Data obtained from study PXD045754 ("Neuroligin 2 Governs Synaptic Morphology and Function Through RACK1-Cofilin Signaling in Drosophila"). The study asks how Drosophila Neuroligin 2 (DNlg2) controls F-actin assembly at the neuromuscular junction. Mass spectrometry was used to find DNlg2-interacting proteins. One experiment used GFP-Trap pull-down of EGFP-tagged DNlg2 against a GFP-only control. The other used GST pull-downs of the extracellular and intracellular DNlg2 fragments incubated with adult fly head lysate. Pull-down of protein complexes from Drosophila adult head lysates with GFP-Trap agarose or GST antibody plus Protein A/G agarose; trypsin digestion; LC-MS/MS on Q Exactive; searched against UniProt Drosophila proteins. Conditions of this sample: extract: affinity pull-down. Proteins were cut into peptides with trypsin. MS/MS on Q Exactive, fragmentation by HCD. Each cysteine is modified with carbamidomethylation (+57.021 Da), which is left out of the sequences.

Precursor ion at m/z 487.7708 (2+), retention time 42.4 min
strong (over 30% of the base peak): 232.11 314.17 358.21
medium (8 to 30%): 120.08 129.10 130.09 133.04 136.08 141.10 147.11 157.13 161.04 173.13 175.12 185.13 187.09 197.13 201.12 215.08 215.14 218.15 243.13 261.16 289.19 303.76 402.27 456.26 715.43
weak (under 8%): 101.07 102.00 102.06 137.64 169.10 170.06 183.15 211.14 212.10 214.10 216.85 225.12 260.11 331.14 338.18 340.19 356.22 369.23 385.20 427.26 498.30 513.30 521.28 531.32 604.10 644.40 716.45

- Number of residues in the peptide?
  Length: 9 residues.

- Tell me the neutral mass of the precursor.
  In daltons, 973.527, from (m/z − 1.00728) × 2.

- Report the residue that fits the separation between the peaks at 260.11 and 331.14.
  That is a gap of 71.03, so it matches alanine (A) (residue mass 71.04).

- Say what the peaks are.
  y1 = 147.11; y2 = 218.15; y3 = 289.19; y4 = 402.27; y6 = 644.40; y7 = 715.43; b2 = 260.11; b3 = 331.14; y1-H2O = 129.10; y1-NH3 = 130.09; y2-NH3 = 201.12; y5-H2O = 513.30; a1 = 133.04; a2 = 232.11; int. ALE = 314.17; int. LEL = 356.22; int. ELAA = 385.20; immonium E = 102.06

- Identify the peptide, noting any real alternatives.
  CVALELAAK - firm, 99%

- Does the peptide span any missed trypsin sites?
  Zero.